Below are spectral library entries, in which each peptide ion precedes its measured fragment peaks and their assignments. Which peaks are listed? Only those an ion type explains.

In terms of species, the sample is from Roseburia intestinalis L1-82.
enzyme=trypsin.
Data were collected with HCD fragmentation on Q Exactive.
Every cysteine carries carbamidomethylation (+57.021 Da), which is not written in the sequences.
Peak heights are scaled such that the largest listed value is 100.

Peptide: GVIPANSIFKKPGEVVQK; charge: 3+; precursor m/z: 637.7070
147.113 , 28 (y1);
157.097 , 35 (b2);
257.159 , 18 (y2-H2O);
258.145 , 34 (y2-NH3);
270.181 , 11 (b3);
275.171 , 23 (y2);
283.140 , 35 (int. PAN);
315.166 , 9 (int. NSI);
370.172 , 27 (int. PANS);
374.240 , 14 (y3);
383.192 , 9 (int. PGEV);
483.258 , 13 (int. PANSI);
547.983 , 37 (y15^3);
737.424 , 16 (y13^2);
756.425 , 75 (y7);
772.946 , 20 (y14^2);
812.962 , 10 (y15-NH3^2);
821.469 , 100 (y15^2);
884.516 , 19 (y8);
1012.613 , 9 (y9);
1159.684 , 25 (y10)
P(correct): 99%

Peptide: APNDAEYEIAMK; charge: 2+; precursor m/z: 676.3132
102.055 , 12 (imm. E);
104.053 , 16 (imm. M);
129.102 , 100 (y1-H2O);
130.086 , 41 (y1-NH3);
136.076 , 28 (imm. Y);
141.102 , 54 (a2);
147.113 , 54 (y1);
157.133 , 8 (int. IA-CO);
169.097 , 29 (b2);
184.108 , 11 (int. PN-CO);
185.128 , 8 (int. IA);
212.103 , 31 (int. PN);
230.077 , 8 (int. ND);
278.153 , 24 (y2);
293.113 , 9 (int. EY);
301.114 , 6 (int. NDA);
327.130 , 24 (int. PND);
349.190 , 27 (y3);
370.171 , 3 (a4);
381.139 , 8 (b4-NH3);
398.166 , 18 (b4);
462.274 , 21 (y4);
527.209 , 6 (int. PNDAE);
591.318 , 8 (y5);
640.796 , 17 (y11^2);
641.297 , 19 (y11^2 M+1);
754.378 , 16 (y6);
883.418 , 16 (y7);
890.351 , 5 (b8);
954.463 , 17 (y8);
1069.486 , 13 (y9);
1183.529 , 28 (y10)
P(correct): 99%

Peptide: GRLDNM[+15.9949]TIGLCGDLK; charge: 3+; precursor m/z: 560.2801
129.102 , 100 (y1-H2O);
130.086 , 19 (y1-NH3);
133.043 , 7 (imm. C(cam));
147.113 , 33 (y1);
242.186 , 9 (y2-H2O);
260.196 , 51 (y2);
333.086 , 14 (int. CGD);
352.163 , 6 (b6^2);
375.223 , 5 (y3);
442.241 , 7 (b4);
556.283 , 14 (b5);
592.274 , 10 (y5);
762.380 , 39 (y7);
786.352 , 7 (b7-H2O);
804.366 , 10 (b7);
875.463 , 6 (y8)
P(correct): 99%

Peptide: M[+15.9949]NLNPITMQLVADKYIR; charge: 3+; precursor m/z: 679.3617
175.119 , 38 (y1);
183.149 , 52 (int. PI-CO);
187.144 , 7 (int. IT-CO);
197.128 , 11 (int. IT-H2O);
198.087 , 28 (b2-CH4SO);
200.139 , 10 (int. NL-CO);
205.100 , 10 (int. TM-CO);
211.144 , 28 (int. PI);
212.103 , 8 (int. NP);
215.139 , 21 (int. IT);
228.134 , 20 (int. NL);
233.095 , 9 (int. TM);
245.059 , 26 (b2-NH3);
260.106 , 12 (int. MQ);
262.085 , 100 (b2);
288.203 , 8 (y2);
294.180 , 15 (int. PIT-H2O);
311.171 , 28 (b3-CH4SO);
312.191 , 35 (int. PIT);
325.187 , 21 (int. LNP);
358.142 , 12 (b3-NH3);
361.153 , 14 (int. TMQ);
375.169 , 58 (b3);
425.215 , 9 (b4-CH4SO);
451.266 , 16 (y3);
472.185 , 13 (b4-NH3);
489.212 , 21 (b4);
571.291 , 12 (int. PITMQ);
579.361 , 54 (y4);
618.843 , 8 (y10^2);
669.366 , 20 (y11^2);
694.389 , 22 (y5);
765.424 , 69 (y6);
774.433 , 52 (y13^2);
831.456 , 11 (y14^2);
864.493 , 66 (y7);
977.577 , 46 (y8);
1088.615 , 10 (y9-NH3);
1105.636 , 40 (y9);
1236.676 , 29 (y10);
1337.723 , 54 (y11)
P(correct): 99%

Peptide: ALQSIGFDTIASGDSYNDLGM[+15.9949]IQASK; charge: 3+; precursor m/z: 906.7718
187.144 , 16 (int. TI-CO);
198.087 , 40 (int. QS-H2O);
199.071 , 14 (int. DT-H2O);
201.123 , 28 (int. SI);
205.064 , 13 (int. GM[+15.9949]);
205.097 , 16 (int. GF);
215.139 , 17 (int. TI);
216.098 , 22 (int. QS);
217.082 , 20 (int. DT);
229.118 , 13 (int. DL);
234.145 , 65 (y2);
242.150 , 32 (int. LQ);
260.088 , 26 (int. SGD);
305.182 , 93 (y3);
311.171 , 29 (int. LQS-H2O);
313.187 , 58 (b3);
318.147 , 12 (int. LGM[+15.9949]);
320.124 , 21 (int. GFD);
329.181 , 14 (int. LQS);
331.126 , 18 (int. ASGD);
382.208 , 100 (b4-H2O);
383.192 , 13 (b4-NH3);
393.141 , 13 (int. YND);
400.218 , 45 (b4);
415.230 , 24 (y4-H2O);
416.213 , 40 (y4-NH3);
421.172 , 24 (int. GFDT);
433.240 , 62 (y4);
485.308 , 16 (a5);
495.292 , 40 (b5-H2O);
513.303 , 15 (b5);
546.326 , 42 (y5);
686.383 , 51 (y7-CH4SO);
693.360 , 16 (y6);
750.381 , 97 (y7);
799.465 , 23 (y8-CH4SO);
863.465 , 52 (y8);
914.496 , 24 (y9-CH4SO);
933.467 , 13 (b9);
978.489 , 44 (y9);
1028.542 , 41 (b10-H2O);
1075.514 , 15 (y10-NH3);
1092.536 , 46 (y10);
1255.596 , 20 (y11);
1584.696 , 14 (y15-NH3);
1601.711 , 14 (y15);
1672.740 , 20 (y16)
P(correct): 99%

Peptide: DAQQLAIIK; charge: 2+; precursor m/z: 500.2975
84.045 , 22 (imm. Q-NH3);
84.081 , 22 (imm. K-NH3);
86.097 , 100 (imm. L/I);
88.040 , 19 (a1);
101.071 , 46 (imm. Q);
129.102 , 37 (y1-H2O);
130.086 , 20 (y1-NH3);
147.113 , 40 (y1);
157.133 , 6 (int. LA-CO);
159.076 , 64 (a2);
185.128 , 6 (int. LA);
187.071 , 26 (b2);
199.180 , 8 (int. II-CO);
200.103 , 4 (int. AQ);
227.175 , 4 (int. II);
242.149 , 5 (int. QL);
242.186 , 3 (y2-H2O);
257.125 , 4 (int. QQ);
260.196 , 24 (y2);
298.212 , 5 (int. LAI);
313.186 , 7 (int. QLA);
315.129 , 6 (b3);
373.280 , 9 (y3);
426.271 , 4 (int. QLAI);
441.245 , 3 (int. AQQL);
444.317 , 14 (y4);
557.401 , 11 (y5);
668.435 , 5 (y6-NH3);
685.459 , 11 (y6);
796.491 , 10 (y7-NH3);
813.518 , 5 (y7)
P(correct): 99%